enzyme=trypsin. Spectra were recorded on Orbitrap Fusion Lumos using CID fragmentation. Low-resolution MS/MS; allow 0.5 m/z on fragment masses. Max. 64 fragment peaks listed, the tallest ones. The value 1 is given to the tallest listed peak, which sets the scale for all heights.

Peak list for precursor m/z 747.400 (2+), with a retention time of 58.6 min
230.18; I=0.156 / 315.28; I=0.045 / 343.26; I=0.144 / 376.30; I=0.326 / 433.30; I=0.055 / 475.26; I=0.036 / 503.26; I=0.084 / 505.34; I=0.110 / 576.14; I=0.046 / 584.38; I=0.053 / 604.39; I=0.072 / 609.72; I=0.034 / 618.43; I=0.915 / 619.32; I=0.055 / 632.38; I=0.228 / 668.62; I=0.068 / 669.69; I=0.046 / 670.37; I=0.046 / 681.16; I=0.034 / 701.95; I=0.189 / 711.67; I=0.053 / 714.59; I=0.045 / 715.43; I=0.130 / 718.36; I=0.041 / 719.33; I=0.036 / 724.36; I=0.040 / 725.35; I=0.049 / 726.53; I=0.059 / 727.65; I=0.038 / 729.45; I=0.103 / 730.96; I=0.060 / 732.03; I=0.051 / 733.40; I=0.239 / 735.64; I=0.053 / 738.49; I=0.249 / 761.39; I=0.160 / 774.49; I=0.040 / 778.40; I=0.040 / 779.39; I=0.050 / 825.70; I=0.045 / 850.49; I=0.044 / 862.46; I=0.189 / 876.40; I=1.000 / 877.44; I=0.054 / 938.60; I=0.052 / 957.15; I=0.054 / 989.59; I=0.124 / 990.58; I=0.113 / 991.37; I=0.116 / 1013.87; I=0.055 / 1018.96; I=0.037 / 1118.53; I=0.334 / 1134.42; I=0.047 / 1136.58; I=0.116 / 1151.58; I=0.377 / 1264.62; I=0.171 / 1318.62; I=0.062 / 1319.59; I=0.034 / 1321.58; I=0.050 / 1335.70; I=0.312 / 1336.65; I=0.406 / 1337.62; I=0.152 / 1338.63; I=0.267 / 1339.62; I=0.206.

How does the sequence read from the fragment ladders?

The precursor at m/z 747.400 with charge 2+ has a neutral mass of 1492.785 Da.

y series, read from the C-terminus, beginning at water plus a proton (19.018):
y1 376.30: +357.28 = K(+229.16)
y2 505.34: +129.04 = E
y3 618.43: +113.09 = L/I
y4 733.40: +114.97 = D
y5 862.46: +129.06 = E
y6 991.37: +128.91 = E
y7 1151.58: +160.21 = C(+57.02)
Step from the last y ion to MH+: 342.21 = L/I with the terminal +229.16

b ladder from the N-terminus, baseline proton = 1.007:
b1 343.26: +342.25 = L/I with the terminal +229.16
b2 503.26: +160.00 = C(+57.02)
b3 632.38: +129.12 = E
b4 761.39: +129.01 = E
b5 876.40: +115.01 = D
b6 989.59: +113.19 = L/I
b7 1118.53: +128.94 = E
Subtract the last b ion from the whole peptide (MH+, less water): 357.25 = K(+229.16)

The matched peptide reads (tmt)-LC(cam)EEDLEK(tmt) and has a calculated mass of 1492.785 Da. The steps do not tell L from I, so the letters chosen there are not shown by the ladders.

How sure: secure
Peak identities: y1+ = 376.30; y2+ = 505.34; y3+ = 618.43; y4+ = 733.40; y5+ = 862.46; y6+ = 991.37; y7+ = 1151.58; b1+ = 343.26; b2+ = 503.26; b3+ = 632.38; b4+ = 761.39; b5+ = 876.40; b6+ = 989.59; b7+ = 1118.53; y4-H2O+ = 715.43; a1+ = 315.28; a2+ = 475.26; a3+ = 604.39; prec-H2O++ = 738.49; y3+ isotope = 619.32; b5+ isotope = 877.44